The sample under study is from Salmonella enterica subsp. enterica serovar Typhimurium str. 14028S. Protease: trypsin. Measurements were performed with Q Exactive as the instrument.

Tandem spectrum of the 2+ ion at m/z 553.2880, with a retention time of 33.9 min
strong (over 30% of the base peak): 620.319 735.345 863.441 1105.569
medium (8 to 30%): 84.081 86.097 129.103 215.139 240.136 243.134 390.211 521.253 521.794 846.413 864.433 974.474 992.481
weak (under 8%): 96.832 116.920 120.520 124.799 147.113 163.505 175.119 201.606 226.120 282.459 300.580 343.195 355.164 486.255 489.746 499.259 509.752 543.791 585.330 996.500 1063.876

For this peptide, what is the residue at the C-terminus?
Arginine [R].

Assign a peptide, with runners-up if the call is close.
LEKDVMSQR
Match probability: 0.99

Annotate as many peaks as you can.
  175.12 y1
  390.21 y3
  521.25 y4
  620.32 y5
  735.35 y6
  863.44 y7
  992.48 y8
  243.13 b2
  486.26 b4
  585.33 b5
  846.41 y7-NH3
  974.47 y8-H2O
  215.14 a2
  1105.57 parent
  343.20 internal KDV
  84.08 Imm-K-NH3
  86.10 Imm-L/I